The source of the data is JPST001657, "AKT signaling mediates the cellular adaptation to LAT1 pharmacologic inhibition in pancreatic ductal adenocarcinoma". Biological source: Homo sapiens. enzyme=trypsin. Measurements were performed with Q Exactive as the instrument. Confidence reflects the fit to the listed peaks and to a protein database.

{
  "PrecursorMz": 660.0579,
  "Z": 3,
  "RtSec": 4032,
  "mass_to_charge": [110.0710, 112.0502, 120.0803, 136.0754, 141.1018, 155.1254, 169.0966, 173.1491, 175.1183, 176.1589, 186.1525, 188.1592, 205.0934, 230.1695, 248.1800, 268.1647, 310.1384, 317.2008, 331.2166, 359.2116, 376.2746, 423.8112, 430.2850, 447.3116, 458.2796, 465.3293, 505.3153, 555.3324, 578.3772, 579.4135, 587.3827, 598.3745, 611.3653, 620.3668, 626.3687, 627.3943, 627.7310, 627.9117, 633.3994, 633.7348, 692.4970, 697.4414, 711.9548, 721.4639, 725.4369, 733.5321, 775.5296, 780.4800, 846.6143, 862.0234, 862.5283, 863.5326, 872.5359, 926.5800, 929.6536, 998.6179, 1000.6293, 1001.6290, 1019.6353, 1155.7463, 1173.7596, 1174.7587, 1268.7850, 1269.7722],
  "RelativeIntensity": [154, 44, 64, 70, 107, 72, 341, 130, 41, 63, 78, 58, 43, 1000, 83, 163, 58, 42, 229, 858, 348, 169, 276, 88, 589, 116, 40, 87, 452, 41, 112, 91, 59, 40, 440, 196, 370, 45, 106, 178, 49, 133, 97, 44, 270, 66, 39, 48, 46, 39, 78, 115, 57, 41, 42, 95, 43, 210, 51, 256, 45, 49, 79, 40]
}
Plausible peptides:
- [TMT6plex]-EVPAVPET[Phospho]LK[TMT6plex]K[TMT6plex] - 99%
Modifications: a TMT 6/10/11-plex tag on the N-terminus, phosphorylation on T8, a TMT 6/10/11-plex tag on K10 and a TMT 6/10/11-plex tag on K11; Matched intensity: 71%; Bonds covered: 8 of 10; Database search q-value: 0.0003; Species: Homo sapiens; Stretches of unproven order: P6-T8
Fragment annotation: 230.1695 (whole tag); 359.2116 (b1); 458.2796 (b2); 578.3772 (y6-98(2+)); 626.3687 (b4); 627.7310 (parent-98(3+) iso1); 376.2746 (y1); 169.0966 (internal-PA); 430.2850 (a2); 725.4369 (b5); 1155.7463 (y6-98); 331.2166 (a1); 627.3943 (parent-98(3+)); 423.8112 (y3(2+)); 268.1647 (internal-VPA); 697.4414 (a5); 465.3293 (y4-98(2+)); 141.1018 (internal-PA-28); 711.9548 (y9-98(2+)); 598.3745 (a4); 555.3324 (b3); 733.5321 (y2); 846.6143 (y3); 627.9117 (y7-98(2+)); 929.6536 (y4-98); 505.3153 (y4-18(2+))